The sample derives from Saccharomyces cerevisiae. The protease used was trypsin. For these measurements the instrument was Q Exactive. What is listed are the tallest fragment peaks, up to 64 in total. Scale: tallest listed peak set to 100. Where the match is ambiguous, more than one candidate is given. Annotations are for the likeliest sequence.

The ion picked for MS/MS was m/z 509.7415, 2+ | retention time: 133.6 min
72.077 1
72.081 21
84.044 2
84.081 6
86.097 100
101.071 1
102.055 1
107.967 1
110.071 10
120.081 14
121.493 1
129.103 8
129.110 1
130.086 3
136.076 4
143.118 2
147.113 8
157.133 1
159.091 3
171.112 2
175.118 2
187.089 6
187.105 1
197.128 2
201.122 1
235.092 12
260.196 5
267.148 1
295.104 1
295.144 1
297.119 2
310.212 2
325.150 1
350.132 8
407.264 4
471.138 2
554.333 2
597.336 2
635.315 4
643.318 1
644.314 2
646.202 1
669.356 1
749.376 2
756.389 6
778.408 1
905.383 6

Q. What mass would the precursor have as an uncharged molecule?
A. 1017.468 Da, calculated as (m/z − 1.00728) × 2.

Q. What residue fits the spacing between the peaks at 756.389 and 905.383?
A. The observed gap, 148.994, agrees with the residue mass of cysteine (C) with methylthio (MMTS) blocking, 148.997.

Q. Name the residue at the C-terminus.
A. Lysine, K.

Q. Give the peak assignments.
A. y1 147.11, y2 260.20, y3 407.26, y4 554.33, y5 669.36, y6 756.39, y7 905.38, y1-H2O 129.10, y1-NH3 130.09, a2 235.09, int(FF-CO) 267.15, int(FF) 295.14, int(SDF) 350.13, immonium K-NH3 84.08, immonium L/I 86.10, immonium F 120.08

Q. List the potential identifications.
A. IC[Methylthio]SDFFIK [firm]

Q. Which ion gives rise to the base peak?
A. The peak at m/z 86.097 is assigned to immonium L/I, which represents the immonium ion of leucine or isoleucine.

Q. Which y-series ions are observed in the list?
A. y1, y2, y3, y4, y5, y6 and y7.

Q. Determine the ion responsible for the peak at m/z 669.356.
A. m/z 669.356 is due to y5, that is, the last 5 residues (DFFIK), charge 1+.

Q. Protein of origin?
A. DNA ligase 1 (CDC9, P04819), residues 170 to 177.